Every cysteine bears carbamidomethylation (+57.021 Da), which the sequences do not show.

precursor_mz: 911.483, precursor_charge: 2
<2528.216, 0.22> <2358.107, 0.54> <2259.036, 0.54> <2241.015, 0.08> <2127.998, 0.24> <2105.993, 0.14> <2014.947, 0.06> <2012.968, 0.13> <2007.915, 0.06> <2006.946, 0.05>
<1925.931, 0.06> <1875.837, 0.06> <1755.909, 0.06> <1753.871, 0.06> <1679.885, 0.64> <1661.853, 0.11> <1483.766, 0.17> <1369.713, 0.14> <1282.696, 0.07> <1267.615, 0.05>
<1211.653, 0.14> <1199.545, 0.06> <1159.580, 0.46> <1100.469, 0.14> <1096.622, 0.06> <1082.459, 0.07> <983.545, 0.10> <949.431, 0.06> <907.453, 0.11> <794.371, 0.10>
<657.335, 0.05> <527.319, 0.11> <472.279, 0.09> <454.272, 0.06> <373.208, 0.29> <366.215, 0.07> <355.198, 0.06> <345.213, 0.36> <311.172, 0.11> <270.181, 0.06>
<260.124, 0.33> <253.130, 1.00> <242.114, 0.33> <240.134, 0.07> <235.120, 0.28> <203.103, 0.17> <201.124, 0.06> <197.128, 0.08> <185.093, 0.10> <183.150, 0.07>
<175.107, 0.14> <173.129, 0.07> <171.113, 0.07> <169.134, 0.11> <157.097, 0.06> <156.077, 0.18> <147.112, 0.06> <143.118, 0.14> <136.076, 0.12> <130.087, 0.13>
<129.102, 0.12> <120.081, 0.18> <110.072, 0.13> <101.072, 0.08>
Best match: AAPVNSADIDELVLQTR[+10.0083] - 99%
Molecular formula: C71[13C]6H130N18[15N]4O28
Calculated monoisotopic mass: 1820.9508 Da
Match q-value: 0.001
Organism: Gallus gallus
Observed mass: 1820.951 Da
Order not fixed by the main ion series: D10-V13, L14-R17
Peaks accounted for: 101.072: imm(Q) | 240.134: b3 | 527.319: y4 | 983.545: y8 | 1096.622: y9 | 1211.653: y10 | 1282.696: y11 | 1369.713: y12 | 1483.766: y13 | 1679.885: y15

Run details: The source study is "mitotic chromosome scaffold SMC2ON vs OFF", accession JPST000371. Source organism: Gallus gallus. Digestion of the proteins employed trypsin. The data come from LTQ Orbitrap Velos.